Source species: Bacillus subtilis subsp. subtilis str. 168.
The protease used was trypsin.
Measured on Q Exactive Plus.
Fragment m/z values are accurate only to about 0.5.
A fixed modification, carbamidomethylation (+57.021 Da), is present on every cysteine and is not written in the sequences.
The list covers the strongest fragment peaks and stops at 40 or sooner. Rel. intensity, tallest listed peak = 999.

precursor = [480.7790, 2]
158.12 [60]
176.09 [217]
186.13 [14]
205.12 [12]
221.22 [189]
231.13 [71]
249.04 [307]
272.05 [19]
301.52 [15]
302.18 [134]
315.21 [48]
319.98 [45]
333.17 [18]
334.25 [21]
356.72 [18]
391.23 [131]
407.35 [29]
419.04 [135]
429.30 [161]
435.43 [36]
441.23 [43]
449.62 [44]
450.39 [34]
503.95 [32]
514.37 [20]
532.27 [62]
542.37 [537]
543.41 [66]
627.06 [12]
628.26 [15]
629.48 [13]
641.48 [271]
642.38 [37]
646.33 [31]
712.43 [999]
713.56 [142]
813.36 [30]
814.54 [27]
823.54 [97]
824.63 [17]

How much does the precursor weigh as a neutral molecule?
959.543 Da [(m/z − 1.00728) × 2].

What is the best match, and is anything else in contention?
FTAVINPAK (confidence 99%)

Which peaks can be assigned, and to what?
{"315.21": "y3", "429.30": "y4", "542.37": "y5", "641.48": "y6", "712.43": "y7", "813.36": "y8", "407.35": "y8++", "249.04": "b2", "319.98": "b3", "419.04": "b4", "532.27": "b5", "646.33": "b6", "231.13": "b2-H2O", "302.18": "b3-H2O", "221.22": "a2", "391.23": "a4", "543.41": "y5 13C", "642.38": "y6 13C", "713.56": "y7 13C"}

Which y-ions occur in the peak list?
y3, y4, y5, y6, y7 and y8.

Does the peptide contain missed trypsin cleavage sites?
Missed sites: 0.

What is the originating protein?
Uncharacterized HTH-type transcriptional regulator YwrC (ywrC, O05217), residues 61 to 69.

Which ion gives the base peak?
Peak at m/z 712.43, assigned y7: the last 7 residues (AVINPAK), charge 1+.